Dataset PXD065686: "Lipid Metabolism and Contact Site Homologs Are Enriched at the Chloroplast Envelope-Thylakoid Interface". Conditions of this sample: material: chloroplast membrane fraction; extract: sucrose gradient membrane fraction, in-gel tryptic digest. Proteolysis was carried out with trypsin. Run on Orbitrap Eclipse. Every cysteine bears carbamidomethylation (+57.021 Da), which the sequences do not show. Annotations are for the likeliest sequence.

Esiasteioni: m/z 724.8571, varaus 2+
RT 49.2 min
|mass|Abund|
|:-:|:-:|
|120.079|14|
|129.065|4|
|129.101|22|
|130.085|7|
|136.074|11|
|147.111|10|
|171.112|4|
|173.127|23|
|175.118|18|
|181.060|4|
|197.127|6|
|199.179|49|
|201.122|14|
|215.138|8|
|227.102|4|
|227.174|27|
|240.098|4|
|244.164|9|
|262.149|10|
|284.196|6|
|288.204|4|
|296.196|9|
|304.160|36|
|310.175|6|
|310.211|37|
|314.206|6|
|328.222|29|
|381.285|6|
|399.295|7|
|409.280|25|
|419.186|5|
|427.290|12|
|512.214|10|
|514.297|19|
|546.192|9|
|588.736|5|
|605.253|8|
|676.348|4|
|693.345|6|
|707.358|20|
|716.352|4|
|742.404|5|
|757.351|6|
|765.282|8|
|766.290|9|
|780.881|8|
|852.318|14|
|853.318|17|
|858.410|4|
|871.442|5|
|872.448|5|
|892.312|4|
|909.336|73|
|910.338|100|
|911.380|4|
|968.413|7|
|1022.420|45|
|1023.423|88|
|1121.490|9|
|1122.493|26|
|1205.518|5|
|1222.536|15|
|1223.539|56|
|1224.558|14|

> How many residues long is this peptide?
The peptide has 13 residues.

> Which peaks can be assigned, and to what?
175.118 y1 | 304.160 y2 | 419.186 y3 | 605.253 y5 | 765.282 y6 | 852.318 y7 | 909.336 y8 | 1022.420 y9 | 1121.490 y10 | 1222.536 y11 | 227.174 b2 | 328.222 b3 | 427.290 b4 | 892.312 y8-17 | 1205.518 y11-17 | 310.211 b3-18 | 409.280 b4-18 | 199.179 a2 | 399.295 a4 | 716.352 prec-17^2 | 171.112 int. IG | 173.127 int. TV-28 | 197.127 int. IT-18 | 201.122 int. TV | 215.138 int. IT | 296.196 int. ITV-18 | 314.206 int. ITV

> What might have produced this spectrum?
IITVIGSCGEDER
Conf.: 0.99
Other contenders: none found

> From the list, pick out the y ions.
y1, y2, y3, y5, y6, y7, y8, y9, y10 and y11.

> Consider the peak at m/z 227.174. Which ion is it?
The ion b2 gives the peak at m/z 227.174; it corresponds to the first 2 residues (II), charge 1+.

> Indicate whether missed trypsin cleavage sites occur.
No, none.